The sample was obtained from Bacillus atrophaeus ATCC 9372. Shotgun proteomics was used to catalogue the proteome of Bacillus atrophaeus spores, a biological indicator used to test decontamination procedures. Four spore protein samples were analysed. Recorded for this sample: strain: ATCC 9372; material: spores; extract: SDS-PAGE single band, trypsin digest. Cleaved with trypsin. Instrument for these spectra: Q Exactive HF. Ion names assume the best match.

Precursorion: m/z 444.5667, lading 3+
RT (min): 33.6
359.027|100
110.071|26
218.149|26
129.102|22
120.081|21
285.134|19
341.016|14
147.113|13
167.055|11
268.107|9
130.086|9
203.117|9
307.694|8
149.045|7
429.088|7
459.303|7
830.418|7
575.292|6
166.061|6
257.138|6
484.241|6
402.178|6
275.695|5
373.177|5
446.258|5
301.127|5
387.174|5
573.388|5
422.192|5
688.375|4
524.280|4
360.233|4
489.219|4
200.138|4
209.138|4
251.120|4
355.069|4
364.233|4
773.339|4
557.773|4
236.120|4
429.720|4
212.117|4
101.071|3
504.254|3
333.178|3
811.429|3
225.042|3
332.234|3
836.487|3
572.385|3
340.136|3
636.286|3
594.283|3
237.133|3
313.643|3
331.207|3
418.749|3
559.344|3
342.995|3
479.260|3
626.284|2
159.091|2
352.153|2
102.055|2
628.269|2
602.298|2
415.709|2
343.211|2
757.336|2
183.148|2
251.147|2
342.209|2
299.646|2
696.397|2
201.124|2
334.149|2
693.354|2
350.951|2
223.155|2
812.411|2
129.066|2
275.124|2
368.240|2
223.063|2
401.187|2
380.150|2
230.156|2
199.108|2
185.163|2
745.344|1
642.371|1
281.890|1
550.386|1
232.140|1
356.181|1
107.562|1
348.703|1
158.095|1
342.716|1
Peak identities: [(147.113, "y1 +K"), (218.149, "y2 +A"), (333.178, "y3 +D"), (446.258, "y4 +L"), (559.344, "y5 +L"), (696.397, "y6 +H"), (348.703, "y6²⁺"), (811.429, "y7 +D"), (524.280, "y9²⁺ +HV"), (285.134, "b2 +FH"), (422.192, "b3 +H"), (636.286, "b5 +VD"), (773.339, "b6 +H"), (387.174, "b6²⁺"), (557.773, "b9²⁺ +LLD"), (129.102, "y1-H2O"), (130.086, "y1-NH3"), (200.138, "y2-H2O"), (201.124, "y2-NH3"), (257.138, "a2"), (364.233, "internal HLL"), (479.260, "internal DHLL"), (489.219, "internal HHVD"), (110.071, "imm H"), (120.081, "imm F")]
Match: FHHVDHLLDAK [very high, 99%]
Modifications: none
Formula: C61H90N18O16
Precursor error: +0.0 ppm
Matched intensity: 36%
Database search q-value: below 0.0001
Protein match: Spore photoproduct lyase (BATR1942_04730, A0ABM5LVC8)
Location: 176-186
Taxon: Bacillus atrophaeus
Residues whose order the peaks leave open: F1-H2
Apparently also in the isolation window: HYTPEQLVGRK, 3+, precursor 443.24. Ions: b2 301.127, y3 360.233, b3 402.178, y4 459.303, y5 572.385, b5 628.269